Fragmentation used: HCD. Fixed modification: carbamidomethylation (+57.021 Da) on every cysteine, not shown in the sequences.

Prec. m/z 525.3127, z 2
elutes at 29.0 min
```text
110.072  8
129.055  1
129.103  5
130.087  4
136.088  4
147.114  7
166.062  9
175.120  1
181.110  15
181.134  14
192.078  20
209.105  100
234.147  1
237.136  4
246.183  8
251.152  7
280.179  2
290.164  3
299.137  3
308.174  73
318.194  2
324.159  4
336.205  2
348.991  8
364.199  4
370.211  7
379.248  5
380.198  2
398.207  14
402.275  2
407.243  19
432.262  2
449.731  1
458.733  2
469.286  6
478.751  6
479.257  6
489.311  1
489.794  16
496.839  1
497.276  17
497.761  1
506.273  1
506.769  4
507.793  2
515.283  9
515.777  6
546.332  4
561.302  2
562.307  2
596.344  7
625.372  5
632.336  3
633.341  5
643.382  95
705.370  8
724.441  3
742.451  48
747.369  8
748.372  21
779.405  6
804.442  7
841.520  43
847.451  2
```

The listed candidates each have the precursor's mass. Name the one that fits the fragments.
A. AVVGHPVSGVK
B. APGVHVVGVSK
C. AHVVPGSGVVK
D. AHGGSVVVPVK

Chosen: C (AHVVPGSGVVK). Ion matches (b and y): 5 for A, 4 for B, 14 for C and 6 for D.

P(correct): 99%
Fragment assignments: 110.07: imm. H, 129.10: y(1)-H2O+, 130.09: y(1)-NH3+, 147.11: y(1)+, 181.11: a(2)+, 209.11: b(2)+, 237.14: HV internal, 246.18: y(2)+, 280.18: a(3)+, 290.16: b(3)-H2O+, 299.14: PGSG internal, 308.17: b(3)+, 336.21: HVV internal, 379.25: a(4)+, 398.21: PGSGV internal, 402.28: y(4)+, 407.24: b(4)+, 489.31: y(5)+, 489.79: y(10)++, 497.28: PGSGVV internal, 546.33: y(6)+, 625.37: y(7)-H2O+, 643.38: y(7)+, 705.37: b(8)+, 724.44: y(8)-H2O+, 742.45: y(8)+, 804.44: b(9)+, 841.52: y(9)+